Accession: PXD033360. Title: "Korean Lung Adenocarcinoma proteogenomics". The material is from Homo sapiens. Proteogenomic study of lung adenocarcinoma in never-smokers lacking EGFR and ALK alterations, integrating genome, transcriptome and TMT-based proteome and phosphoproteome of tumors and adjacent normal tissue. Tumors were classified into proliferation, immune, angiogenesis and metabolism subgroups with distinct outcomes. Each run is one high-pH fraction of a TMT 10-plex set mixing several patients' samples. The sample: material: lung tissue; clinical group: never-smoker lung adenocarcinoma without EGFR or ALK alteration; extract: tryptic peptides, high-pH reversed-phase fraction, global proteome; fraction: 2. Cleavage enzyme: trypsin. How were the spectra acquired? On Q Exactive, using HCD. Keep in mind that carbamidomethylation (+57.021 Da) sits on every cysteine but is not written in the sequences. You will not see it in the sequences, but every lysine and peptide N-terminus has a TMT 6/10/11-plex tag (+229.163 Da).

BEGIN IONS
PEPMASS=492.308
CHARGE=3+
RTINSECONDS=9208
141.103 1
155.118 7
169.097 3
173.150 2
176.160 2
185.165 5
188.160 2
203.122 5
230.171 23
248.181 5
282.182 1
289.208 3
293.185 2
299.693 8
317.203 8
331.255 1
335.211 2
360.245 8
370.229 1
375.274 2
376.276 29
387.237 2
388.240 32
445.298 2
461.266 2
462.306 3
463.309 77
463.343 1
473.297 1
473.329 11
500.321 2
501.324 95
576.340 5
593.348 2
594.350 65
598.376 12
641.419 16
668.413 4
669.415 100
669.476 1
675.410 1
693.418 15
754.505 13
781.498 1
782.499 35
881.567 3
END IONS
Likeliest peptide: SALPALVMSK 0.99
Modifications: only the fixed ones
Elemental formula: C61[13C]8H121N13[15N]2O17S
Explained intensity: 90%
Bond coverage: 9 of 9
Source protein: Large ribosomal subunit protein uL4 (RPL4, P36578)
Protein's organism: Homo sapiens
Specificity: one end was not made by the enzyme
Residues the ladder does not order: none
Interpreted peaks: 141.103: internal PA-CO | 169.097: internal PA | 230.171: cleaved tag | 282.182: internal ALP | 289.208: a1 | 317.203: b1 | 360.245: a2 | 370.229: b2-H2O | 376.276: y1 | 388.240: b2 | 445.298: y2-H2O | 463.309: y2 | 473.329: a3 | 501.324: b3 | 576.340: y3-H2O | 594.350: y3 | 598.376: b4 | 641.419: a5 | 669.415: b5 | 675.410: y4-H2O | 693.418: y4 | 754.505: a6 | 782.499: b6 | 881.567: b7